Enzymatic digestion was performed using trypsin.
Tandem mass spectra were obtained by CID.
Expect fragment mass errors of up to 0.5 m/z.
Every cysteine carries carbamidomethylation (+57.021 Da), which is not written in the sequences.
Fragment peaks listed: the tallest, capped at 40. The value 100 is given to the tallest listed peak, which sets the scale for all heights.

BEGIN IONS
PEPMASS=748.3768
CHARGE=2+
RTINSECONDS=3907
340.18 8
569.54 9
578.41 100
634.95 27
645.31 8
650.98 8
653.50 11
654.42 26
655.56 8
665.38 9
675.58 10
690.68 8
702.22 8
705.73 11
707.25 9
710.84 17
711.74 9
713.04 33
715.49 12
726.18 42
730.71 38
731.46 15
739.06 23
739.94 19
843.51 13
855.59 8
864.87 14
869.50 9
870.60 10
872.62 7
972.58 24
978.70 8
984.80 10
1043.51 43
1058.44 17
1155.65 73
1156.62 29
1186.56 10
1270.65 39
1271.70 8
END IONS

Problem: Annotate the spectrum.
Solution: [(1043.51, "y8"), (1270.65, "y10"), (972.58, "y7"), (843.51, "y6"), (715.49, "y5"), (653.50, "b6"), (1186.56, "b10"), (1271.70, "y10 M+1"), (340.18, "b3")]

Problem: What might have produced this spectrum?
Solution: {"PQNLAEQYEIYK": "99%"}

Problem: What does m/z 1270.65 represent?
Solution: Identity of m/z 1270.65: y10 - the last 10 residues (NLAEQYEIYK), charge 1+.

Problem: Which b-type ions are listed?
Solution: b3, b6 and b10.

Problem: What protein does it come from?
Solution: Pyruvate dehydrogenase E1 component subunit alpha (pdhA, P60089), residues 354 to 365.